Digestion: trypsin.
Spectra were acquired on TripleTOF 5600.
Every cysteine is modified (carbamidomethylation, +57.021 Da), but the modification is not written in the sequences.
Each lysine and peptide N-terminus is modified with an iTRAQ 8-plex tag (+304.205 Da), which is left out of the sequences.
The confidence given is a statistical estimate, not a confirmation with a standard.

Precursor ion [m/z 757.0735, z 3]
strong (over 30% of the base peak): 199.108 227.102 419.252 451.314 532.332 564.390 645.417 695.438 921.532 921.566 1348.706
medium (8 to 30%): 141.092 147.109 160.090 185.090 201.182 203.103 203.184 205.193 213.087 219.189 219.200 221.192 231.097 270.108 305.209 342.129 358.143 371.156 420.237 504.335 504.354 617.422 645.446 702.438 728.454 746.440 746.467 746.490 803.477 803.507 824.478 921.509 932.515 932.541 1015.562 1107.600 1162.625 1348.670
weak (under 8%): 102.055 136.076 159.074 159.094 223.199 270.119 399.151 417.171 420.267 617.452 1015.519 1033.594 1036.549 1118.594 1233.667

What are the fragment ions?
532.332	b2
419.252	b1
645.417	b3
451.314	y1
564.390	y2
227.102	internal PE
695.438	y3
921.532	y5
199.108	internal PE-CO
1348.706	b10
932.541	b6
746.467	b4
231.097	internal ET
358.143	internal PEM
213.087	internal DP
342.129	internal DPE
305.209	intact tag
504.354	a2
803.507	b5
1162.625	b8
824.478	y4
203.103	internal ET-CO
185.090	internal DP-CO
617.422	a3
728.454	b4-H2O
1015.562	b7-H2O
1107.600	y7
1233.667	b9
1036.549	y6
102.055	imm(E)
1033.594	b7
159.074	internal TG

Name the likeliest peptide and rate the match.
NLLTGETEADPEMIK
Certainty: near certain
Close rivals: none

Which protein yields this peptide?
Putative lipid scramblase CLPTM1 (Clptm1, Q8VBZ3), residues 210 to 224.